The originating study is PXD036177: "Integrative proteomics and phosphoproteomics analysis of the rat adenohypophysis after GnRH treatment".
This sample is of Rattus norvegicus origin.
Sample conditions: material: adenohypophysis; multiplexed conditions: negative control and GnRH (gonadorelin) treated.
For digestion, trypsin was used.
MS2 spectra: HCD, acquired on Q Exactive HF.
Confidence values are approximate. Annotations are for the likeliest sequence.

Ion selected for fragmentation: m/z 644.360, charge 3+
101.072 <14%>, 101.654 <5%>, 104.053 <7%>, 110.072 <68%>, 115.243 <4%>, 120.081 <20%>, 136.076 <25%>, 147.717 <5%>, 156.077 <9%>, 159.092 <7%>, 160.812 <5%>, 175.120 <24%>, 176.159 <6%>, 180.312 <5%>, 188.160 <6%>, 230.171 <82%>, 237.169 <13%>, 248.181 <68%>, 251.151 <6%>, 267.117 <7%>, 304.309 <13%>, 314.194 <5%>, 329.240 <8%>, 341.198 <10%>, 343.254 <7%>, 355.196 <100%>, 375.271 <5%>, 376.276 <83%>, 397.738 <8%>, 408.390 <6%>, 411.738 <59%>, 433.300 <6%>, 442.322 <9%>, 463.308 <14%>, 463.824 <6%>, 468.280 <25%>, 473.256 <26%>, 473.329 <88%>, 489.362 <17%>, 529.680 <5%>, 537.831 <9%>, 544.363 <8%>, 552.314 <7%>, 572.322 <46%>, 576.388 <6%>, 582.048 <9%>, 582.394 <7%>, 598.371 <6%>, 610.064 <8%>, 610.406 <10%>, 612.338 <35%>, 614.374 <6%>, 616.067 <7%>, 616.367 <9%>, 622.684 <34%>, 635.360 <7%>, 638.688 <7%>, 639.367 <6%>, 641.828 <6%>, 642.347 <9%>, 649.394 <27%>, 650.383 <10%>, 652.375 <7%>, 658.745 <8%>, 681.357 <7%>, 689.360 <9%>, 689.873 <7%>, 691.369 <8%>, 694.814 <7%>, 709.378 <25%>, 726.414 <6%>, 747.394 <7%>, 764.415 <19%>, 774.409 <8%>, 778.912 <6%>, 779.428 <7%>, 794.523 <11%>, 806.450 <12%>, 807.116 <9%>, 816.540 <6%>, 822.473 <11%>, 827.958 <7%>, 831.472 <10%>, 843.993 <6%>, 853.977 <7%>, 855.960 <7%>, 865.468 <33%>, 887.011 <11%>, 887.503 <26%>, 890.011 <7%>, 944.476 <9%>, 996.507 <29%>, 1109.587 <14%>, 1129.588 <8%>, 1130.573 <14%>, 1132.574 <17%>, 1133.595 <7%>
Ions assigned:
| m/z | ion |
|---|---|
| 376.276 | y1 +K(tmt) |
| 489.362 | y2 +I |
| 649.394 | y3 +C(cam) |
| 764.415 | y4 +N(deam) |
| 865.468 | y5 +T |
| 996.507 | y6 +M |
| 1109.587 | y7 +L |
| 473.256 | b2 +(tmt)-QD |
| 572.322 | b3 +V |
| 709.378 | b4 +H |
| 355.196 | b4++ |
| 822.473 | b5 +L |
| 411.738 | b5++ |
| 468.280 | b6++ +L |
| 641.828 | b9++ +MTN(deam) |
| 747.394 | y4-NH3 |
| 778.912 | y11-NH3++ |
| 691.369 | b4-H2O |
| 638.688 | p-NH3+++ |
| 101.072 | imm(Q) |
| 104.053 | imm(M) |
| 110.072 | imm(H) |
| 230.171 | tag ion |
Possible sequences:
* (tmt)-QDVHLLMTN(deam)C(cam)IK(tmt) - 99%
PTMs: a TMT 6/10/11-plex tag on the N-terminus, deamidation on N9, carbamidomethylation on C10 and a TMT 6/10/11-plex tag on K12 | Molecular formula: C78[13C]8H145N19[15N]2O24S2 | Explained intensity: 46% | Protein: AP-1 complex subunit gamma (Ap1g1, A0A8I5Y697) | Protein's organism: Rattus norvegicus | Residues the ladder does not order: Q1-D2